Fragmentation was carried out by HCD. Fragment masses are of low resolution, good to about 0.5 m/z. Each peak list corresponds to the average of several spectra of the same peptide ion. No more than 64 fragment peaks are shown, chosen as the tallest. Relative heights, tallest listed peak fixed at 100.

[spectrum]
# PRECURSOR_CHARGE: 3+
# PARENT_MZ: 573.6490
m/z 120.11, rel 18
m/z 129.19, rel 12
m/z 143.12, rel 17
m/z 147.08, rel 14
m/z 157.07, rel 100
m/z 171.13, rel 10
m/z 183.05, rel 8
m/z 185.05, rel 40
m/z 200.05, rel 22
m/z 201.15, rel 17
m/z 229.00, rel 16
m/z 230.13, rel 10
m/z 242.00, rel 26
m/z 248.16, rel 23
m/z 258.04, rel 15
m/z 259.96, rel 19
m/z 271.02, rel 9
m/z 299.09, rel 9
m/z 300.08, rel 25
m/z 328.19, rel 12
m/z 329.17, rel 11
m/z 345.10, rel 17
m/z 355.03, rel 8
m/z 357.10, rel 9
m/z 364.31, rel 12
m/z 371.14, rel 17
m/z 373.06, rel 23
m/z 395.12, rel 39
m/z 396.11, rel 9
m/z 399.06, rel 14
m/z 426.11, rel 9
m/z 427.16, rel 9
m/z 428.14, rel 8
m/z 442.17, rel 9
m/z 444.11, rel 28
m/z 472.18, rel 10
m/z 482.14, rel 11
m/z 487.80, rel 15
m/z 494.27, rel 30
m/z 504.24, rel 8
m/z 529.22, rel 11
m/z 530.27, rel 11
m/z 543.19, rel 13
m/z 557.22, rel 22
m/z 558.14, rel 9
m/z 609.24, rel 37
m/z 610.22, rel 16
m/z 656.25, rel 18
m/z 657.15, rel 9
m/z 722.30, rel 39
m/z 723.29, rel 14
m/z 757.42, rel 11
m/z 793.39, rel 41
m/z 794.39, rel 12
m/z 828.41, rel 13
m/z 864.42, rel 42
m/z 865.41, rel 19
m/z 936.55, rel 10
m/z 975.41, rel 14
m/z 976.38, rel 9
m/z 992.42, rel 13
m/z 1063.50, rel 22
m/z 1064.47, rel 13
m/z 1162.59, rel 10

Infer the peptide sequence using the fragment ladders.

Neutral precursor mass: 1717.925 Da, from m/z 573.6490 at charge 3+.

y ladder from the C-terminus, baseline water + proton = 19.018:
y1 147.08: +128.06 = K/Q
y2 248.16: +101.08 = T
y3 395.12: +146.96 = F
y4 494.27: +99.15 = V
y5 609.24: +114.97 = D
y6 722.30: +113.06 = L/I
y7 793.39: +71.09 = A
y8 864.42: +71.03 = A
y9 992.42: +128.00 = K/Q
y10 1063.50: +71.08 = A
y11 1162.59: +99.09 = V
MH+ - last y ion: 556.34 = an unresolved gap

The b-ion series, read from the N-terminus, with a start of 1.007 (one proton):
b2 185.05: +184.04 = a gap that fits A + L/I, or P + S (order open)
b3 300.08: +115.03 = D
b5 444.11: +144.03 = a gap that fits G + S (order open)
b6 557.22: +113.11 = L/I
b7 656.25: +99.03 = V

The steps fix <184.04>D<144.03>LVA(K/Q)AALDVFT(K/Q), where a mass stands for residues that they leave open. L stands for leucine or isoleucine, which have the same mass.

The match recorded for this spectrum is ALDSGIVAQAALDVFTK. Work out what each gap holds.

AL weighs 184.121, for the gap of 184.04.
SG weighs 144.053, for the gap of 144.03.
Calculated mass 1717.925 Da; observed 1717.925 Da.

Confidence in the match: high
Fragment annotation: 120.11 -> immonium F | 147.08 -> y1 | 157.07 -> a2 | 185.05 -> b2 | 248.16 -> y2 | 300.08 -> b3 | 355.03 -> b8-H2O++ | 364.31 -> b8++ | 395.12 -> y3 | 396.11 -> y3 13C | 426.11 -> b5-H2O | 444.11 -> b5 | 494.27 -> y4 | 529.22 -> a6 | 557.22 -> b6 | 558.14 -> b6 13C | 609.24 -> y5 | 610.22 -> y5 13C | 656.25 -> b7 | 657.15 -> b7 13C | 722.30 -> y6 | 723.29 -> y6 13C | 793.39 -> y7 | 794.39 -> y7 13C | 864.42 -> y8 | 865.41 -> y8 13C | 975.41 -> y9-NH3 | 976.38 -> y9-NH3 13C | 992.42 -> y9 | 1063.50 -> y10 | 1064.47 -> y10 13C | 1162.59 -> y11